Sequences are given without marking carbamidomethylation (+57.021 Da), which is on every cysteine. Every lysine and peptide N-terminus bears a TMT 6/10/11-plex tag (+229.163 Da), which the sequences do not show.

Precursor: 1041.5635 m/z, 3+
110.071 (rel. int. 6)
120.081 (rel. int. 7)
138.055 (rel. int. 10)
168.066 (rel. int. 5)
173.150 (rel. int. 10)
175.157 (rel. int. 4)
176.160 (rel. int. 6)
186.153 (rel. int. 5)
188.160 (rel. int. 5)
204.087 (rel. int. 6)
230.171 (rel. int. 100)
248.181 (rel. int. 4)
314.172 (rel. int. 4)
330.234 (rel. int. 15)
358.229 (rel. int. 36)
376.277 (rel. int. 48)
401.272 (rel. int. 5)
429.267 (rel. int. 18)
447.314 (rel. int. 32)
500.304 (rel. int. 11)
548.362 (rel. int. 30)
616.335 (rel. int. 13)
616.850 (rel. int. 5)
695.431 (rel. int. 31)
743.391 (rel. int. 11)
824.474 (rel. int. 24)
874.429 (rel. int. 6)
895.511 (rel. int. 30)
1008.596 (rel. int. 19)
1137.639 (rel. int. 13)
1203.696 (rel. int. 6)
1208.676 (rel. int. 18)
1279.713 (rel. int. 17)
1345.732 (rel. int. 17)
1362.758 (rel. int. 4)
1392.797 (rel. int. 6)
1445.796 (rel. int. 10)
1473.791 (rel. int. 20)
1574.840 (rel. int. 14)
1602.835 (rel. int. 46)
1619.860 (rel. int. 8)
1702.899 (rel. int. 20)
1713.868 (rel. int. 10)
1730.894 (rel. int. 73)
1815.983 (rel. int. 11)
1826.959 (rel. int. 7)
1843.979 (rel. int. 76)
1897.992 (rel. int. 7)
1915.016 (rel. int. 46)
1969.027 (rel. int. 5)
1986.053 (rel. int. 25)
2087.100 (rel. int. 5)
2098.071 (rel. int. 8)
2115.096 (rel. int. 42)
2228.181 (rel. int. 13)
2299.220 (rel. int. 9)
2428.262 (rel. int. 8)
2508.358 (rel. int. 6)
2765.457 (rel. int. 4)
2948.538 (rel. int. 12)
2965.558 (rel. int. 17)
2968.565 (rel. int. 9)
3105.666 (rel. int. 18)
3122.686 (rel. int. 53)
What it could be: {"QAADQMKNQEQLAAELAEFTAK": 0.99}
Precursor mass error: +0.0 ppm; Protein: Radixin (RDX, P35241); Position in protein: 406-427; Protein's organism: Homo sapiens; Residues whose order the peaks leave open: K7-N8
Assigned peaks:
376.277  y1
447.314  y2
548.362  y3
695.431  y4
824.474  y5
895.511  y6
1008.596  y7
1137.639  y8
1208.676  y9
1279.713  y10
1392.797  y11
2508.358  y18
2765.457  y21
358.229  b1
429.267  b2
500.304  b3
743.391  b5
874.429  b6
1345.732  b8
1473.791  b9
1602.835  b10
1730.894  b11
1843.979  b12
1915.016  b13
1986.053  b14
2115.096  b15
2228.181  b16
2299.220  b17
2428.262  b18
1713.868  b11-NH3
1826.959  b12-NH3
1897.992  b13-NH3
1969.027  b14-NH3
2098.071  b15-NH3
330.234  a1
401.272  a2
1445.796  a9
1574.840  a10
1702.899  a11
1815.983  a12
2087.100  a15
3122.686  parent
314.172  int(AEL)
120.081  imm. F
230.171  tag ion

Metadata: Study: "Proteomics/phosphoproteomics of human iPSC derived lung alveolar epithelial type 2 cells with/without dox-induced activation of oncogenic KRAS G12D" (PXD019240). The sample was obtained from Homo sapiens. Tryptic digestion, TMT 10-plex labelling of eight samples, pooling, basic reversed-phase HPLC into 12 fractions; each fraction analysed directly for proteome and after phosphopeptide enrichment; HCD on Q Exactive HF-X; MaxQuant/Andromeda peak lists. Recorded for this sample: strain: iPSC line with NKX2-1 GFP and SFTPC tdTomato reporters; material: iPSC-derived alveolar epithelial type 2 cells; genotype: doxycycline-inducible KRAS G12D in AAVS1; extract: whole proteome; tmt mix: doxycycline vs vehicle. Cleaved with trypsin. The data come from Q Exactive HF-X. Fragment m/z values are singly charged equivalents where a charge could be assigned, and as recorded otherwise.